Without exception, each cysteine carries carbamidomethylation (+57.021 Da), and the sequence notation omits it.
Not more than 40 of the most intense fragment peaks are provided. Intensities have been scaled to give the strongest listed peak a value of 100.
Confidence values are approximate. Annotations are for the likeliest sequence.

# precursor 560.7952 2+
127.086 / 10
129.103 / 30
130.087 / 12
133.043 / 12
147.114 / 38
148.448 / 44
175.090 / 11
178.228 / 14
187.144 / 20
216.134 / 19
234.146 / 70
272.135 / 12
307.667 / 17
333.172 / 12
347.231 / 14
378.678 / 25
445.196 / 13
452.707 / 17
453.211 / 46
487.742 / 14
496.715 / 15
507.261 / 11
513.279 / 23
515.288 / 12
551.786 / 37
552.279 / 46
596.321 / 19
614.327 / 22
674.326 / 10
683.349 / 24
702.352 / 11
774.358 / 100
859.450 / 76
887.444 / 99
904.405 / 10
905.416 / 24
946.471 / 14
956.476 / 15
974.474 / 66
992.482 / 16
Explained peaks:
y(1)-H2O 129.103
y(1)-NH3 130.087
imm. C(cam) 133.043
y(1) 147.114
y(2)-H2O 216.134
y(2) 234.146
b(2) 272.135
b(5) 2+ 307.667
y(3) 347.231
b(6)-H2O 2+ 378.678
b(8) 2+ 487.742
y(4) 507.261
b(4) 513.279
precursor-H2O 2+ 551.786
precursor-NH3 2+ 552.279
b(5)-H2O 596.321
b(5) 614.327
b(6) 774.358
a(7) 859.450
b(7) 887.444
y(8)-H2O 946.471
b(8) 974.474
Putative IDs: {"RDQITCISK": "confident"}
Modified residues: only the fixed ones
Monoisotopic mass: 1119.5706 Da
Precursor error: +4.6 ppm
Matched intensity: 71%
From protein: Prolow-density lipoprotein receptor-related protein 1 (Lrp1, Q91ZX7)
Protein positions: 36-44
Order not shown by the fragments: R1-D2, Q3-I4

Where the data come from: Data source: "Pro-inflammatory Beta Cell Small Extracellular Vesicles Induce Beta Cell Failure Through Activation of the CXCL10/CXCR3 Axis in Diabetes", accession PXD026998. Derived from Mus musculus. Recorded for this sample: strain: MIN6; material: small extracellular vesicles from beta cells; treatment: pro-inflammatory cytokines. Proteolytic enzyme: trypsin. These are HCD spectra acquired on Orbitrap Fusion Lumos.